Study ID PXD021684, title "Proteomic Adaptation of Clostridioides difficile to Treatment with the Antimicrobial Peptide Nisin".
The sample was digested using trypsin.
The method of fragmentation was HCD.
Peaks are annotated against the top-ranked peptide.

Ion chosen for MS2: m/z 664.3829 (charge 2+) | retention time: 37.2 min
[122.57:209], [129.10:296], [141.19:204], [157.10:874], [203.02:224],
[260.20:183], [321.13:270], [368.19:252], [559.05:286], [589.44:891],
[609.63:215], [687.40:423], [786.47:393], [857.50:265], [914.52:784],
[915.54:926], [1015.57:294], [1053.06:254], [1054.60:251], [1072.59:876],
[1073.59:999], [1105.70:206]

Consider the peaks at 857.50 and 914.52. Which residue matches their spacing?
Observed 57.02, residue mass 57.02, matched to glycine (G).

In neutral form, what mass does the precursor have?
Take the m/z, subtract 1.00728, multiply what remains by 2, and you get 1326.751 Da.

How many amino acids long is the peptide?
Peptide length = 14 residues.

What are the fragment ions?
260.20 → y2 +LK
687.40 → y6
786.47 → y7 +V
857.50 → y8 +A
914.52 → y9 +G
1015.57 → y10 +T
1072.59 → y11 +G
157.10 → b2 +VG
1054.60 → y11-H2O
129.10 → a2
1073.59 → y11 isotope

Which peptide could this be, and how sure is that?
#1 VGVGTGAVANEILK, probability 0.99

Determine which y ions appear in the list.
y2, y6, y7, y8, y9, y10 and y11.

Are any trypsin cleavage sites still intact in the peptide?
Missed sites: 0.

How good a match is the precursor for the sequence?
The error is +0.4 ppm, given a calculated m/z of 664.3826.